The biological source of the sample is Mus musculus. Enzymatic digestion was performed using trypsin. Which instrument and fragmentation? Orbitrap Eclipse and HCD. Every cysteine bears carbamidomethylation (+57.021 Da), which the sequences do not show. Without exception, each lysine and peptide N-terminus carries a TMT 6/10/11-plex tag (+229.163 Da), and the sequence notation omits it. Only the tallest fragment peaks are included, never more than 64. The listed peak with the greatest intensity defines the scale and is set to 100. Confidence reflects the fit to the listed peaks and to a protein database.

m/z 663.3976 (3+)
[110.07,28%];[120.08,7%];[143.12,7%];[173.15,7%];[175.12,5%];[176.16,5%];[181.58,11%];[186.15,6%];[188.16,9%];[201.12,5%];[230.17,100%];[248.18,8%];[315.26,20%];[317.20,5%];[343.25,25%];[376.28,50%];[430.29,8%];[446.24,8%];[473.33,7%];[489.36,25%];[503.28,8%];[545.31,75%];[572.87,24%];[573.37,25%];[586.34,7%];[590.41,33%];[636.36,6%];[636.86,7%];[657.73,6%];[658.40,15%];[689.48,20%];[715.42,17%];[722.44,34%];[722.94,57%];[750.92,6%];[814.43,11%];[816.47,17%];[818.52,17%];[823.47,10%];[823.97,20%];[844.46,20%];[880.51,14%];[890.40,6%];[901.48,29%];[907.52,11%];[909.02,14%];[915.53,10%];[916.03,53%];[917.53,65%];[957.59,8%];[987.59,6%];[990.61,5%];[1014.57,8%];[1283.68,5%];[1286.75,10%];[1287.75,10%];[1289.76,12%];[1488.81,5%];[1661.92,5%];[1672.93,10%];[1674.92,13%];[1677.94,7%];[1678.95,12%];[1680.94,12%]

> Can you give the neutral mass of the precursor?
Applying (m/z − 1.00728) × 3 yields 1987.171 Da.

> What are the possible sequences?
1. LSDIGEGIREVTIK [0.99]

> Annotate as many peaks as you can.
- 230.17: tag ion
- 315.26: a(1)
- 343.25: b(1)
- 376.28: y(1)
- 430.29: b(2)
- 489.36: y(2)
- 545.31: b(3)
- 572.87: y(8)^2
- 573.37: y(8)^2 iso1
- 590.41: y(3)
- 657.73: precursor-17^3
- 658.40: b(4)
- 689.48: y(4)
- 715.42: b(5)
- 722.44: y(11)^2
- 722.94: y(11)^2 iso1
- 816.47: a(6)
- 818.52: y(5)
- 823.47: y(13)^2
- 823.97: y(13)^2 iso1
- 844.46: b(6)
- 901.48: b(7)
- 957.59: y(6)-17
- 1014.57: b(8)